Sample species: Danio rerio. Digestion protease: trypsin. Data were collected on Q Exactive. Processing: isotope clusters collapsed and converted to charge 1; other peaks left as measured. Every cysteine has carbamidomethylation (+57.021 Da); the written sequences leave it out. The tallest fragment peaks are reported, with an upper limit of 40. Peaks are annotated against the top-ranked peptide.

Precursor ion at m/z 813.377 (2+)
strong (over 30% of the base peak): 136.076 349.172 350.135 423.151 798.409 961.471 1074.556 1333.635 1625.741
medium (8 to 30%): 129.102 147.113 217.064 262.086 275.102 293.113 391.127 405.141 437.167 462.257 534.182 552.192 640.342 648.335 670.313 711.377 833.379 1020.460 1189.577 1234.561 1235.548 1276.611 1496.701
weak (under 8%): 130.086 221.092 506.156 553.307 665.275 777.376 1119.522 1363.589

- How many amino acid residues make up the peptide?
  It has 14 residues.

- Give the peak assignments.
  y1-H2O (129.102) | y1-NH3 (130.086) | Y immonium (136.076) | y1 (147.113) | internal YG (221.092) | b2-H2O (275.102) | b2 (293.113) | b3 (350.135) | internal YGSD (423.151) | b4 (437.167) | b5-H2O (534.182) | b5 (552.192) | y4 (553.307) | y5 (640.342) | b6 (665.275) | y6 (711.377) | y7 (798.409) | y8 (961.471) | y9 (1074.556) | y10 (1189.577) | y11 (1276.611) | y12 (1333.635) | y13 (1496.701) | precursor (1625.741)

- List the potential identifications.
  [+42.0106]-SYGSDIYSASSYRK, probability 99%

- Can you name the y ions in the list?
  y1, y4, y5, y6, y7, y8, y9, y10, y11, y12 and y13.